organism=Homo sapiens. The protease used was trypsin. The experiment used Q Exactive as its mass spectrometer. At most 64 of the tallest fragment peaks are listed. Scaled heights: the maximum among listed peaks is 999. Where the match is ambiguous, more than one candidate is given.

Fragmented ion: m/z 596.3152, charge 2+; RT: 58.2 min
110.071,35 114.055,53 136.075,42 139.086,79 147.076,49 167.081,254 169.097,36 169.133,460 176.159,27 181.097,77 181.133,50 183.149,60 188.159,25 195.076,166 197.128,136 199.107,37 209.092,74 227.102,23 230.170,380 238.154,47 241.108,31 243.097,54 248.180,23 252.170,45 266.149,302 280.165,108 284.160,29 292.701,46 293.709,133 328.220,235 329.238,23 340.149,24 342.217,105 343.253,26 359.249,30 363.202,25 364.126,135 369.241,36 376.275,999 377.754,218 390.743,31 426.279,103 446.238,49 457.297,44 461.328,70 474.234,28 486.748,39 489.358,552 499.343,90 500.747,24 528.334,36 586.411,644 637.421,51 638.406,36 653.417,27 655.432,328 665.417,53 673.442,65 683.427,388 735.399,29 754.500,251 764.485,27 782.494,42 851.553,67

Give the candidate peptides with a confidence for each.
* (ac)-AEPVS(ph)PLK(tmt) 99%

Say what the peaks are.
114.055 → b1
169.133 → int PV-CO
197.128 → int PV
199.107 → int EP-CO
209.092 → int EP-H2O
227.102 → int EP
230.170 → cleaved tag
243.097 → b2
328.220 → y4-H3PO4++
340.149 → b3
359.249 → y1-NH3
364.126 → int PVS(ph)
376.275 → y1
377.754 → y5-H3PO4++
426.279 → y6-H3PO4++
489.358 → y2
586.411 → y3
655.432 → y4-H3PO4
735.399 → y4-H2O
754.500 → y5-H3PO4
851.553 → y6-H3PO4

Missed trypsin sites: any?
There are none.

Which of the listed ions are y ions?
y1, y2 and y3.

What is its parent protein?
Mitofusin-1 (MFN1, Q8IWA4), residues 2 to 9.